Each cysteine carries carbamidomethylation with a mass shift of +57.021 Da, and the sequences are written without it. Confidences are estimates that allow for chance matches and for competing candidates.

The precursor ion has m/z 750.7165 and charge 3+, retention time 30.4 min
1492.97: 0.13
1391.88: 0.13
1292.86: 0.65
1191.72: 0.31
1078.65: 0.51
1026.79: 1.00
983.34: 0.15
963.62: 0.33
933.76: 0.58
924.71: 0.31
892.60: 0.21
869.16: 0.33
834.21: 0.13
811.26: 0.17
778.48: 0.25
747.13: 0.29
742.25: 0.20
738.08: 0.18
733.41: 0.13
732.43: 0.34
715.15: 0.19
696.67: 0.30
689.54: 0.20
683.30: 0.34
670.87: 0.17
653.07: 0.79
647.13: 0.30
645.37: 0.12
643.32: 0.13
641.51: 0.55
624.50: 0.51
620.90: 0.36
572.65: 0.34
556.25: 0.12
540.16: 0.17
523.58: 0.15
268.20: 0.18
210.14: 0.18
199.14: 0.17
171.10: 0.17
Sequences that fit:
1) VVSVEDETVTIDANHPLAGQR (confidence 99%)
Calculated monoisotopic mass: 2249.1288 Da | Explained intensity: 61% | Backbone bonds with an ion: 13 of 20 | Stretches of unproven order: D6-E7, P16-R21
What each peak is: 199.14 [b2], 268.20 [b3-H2O], 540.16 [y10^2+], 641.51 [y6], 647.13 [y12^2+], 670.87 [b13-H2O^2+], 696.67 [y13^2+], 738.08 [y14-H2O^2+], 747.13 [y14^2+], 778.48 [y7], 869.16 [y16^2+], 892.60 [y8], 924.71 [y17-H2O^2+], 933.76 [y17^2+], 963.62 [y9], 983.34 [y18^2+], 1026.79 [y19^2+], 1078.65 [y10], 1191.72 [y11], 1292.86 [y12], 1391.88 [y13], 1492.97 [y14]

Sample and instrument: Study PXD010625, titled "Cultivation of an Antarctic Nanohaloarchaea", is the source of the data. The sample: run type: fraction series; organism: Candidatus Nanohaloarchaeum antarcticus with Halorubrum lacusprofundi (enrichment co-culture); material: cells (whole cell protein extract); extract: SDS-PAGE gel slice, in-gel trypsin digest; fraction: gel slice above 315 kDa. The sample was digested using trypsin. The instrument in this experiment was Orbitrap Fusion Lumos. Expect fragment mass errors of up to 0.5 m/z.